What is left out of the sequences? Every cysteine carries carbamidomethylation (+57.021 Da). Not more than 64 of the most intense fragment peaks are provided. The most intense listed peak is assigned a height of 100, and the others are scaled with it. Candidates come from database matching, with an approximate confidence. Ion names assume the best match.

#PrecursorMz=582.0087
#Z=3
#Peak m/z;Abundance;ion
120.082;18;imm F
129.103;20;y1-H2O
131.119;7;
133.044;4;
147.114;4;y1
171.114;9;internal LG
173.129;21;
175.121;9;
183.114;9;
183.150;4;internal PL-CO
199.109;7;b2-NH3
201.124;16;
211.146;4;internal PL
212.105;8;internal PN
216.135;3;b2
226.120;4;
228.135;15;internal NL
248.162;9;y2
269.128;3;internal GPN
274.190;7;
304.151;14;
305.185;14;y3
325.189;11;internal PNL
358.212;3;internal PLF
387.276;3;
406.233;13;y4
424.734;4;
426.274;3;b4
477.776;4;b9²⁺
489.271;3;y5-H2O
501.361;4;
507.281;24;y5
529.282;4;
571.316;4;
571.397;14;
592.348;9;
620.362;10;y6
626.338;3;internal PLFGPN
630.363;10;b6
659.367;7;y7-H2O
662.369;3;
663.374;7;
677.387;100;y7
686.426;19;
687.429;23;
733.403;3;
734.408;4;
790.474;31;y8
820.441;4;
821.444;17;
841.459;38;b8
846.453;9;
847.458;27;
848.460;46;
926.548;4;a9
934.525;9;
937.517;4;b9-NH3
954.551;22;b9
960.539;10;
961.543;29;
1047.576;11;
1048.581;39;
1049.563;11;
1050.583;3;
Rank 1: KSPLFGPNLLGITTGTK - 0.99
Modified residues: none
Formula: C80H134N20O23
Backbone bonds with an ion: 12 of 16
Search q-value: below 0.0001
Order not fixed by the main ion series: K1-S2, P3-L4, F5-G6, P7-N8

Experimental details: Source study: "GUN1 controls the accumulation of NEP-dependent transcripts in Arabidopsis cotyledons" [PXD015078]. The sample comes from Arabidopsis thaliana. Sample details: strain: Col-0; genotype: wild type; material: seedlings (cotyledons); treatment: lincomycin; time: 6 days after sowing; extract: soluble protein fraction. Proteins were proteolysed with trypsin. Spectra from Q Exactive.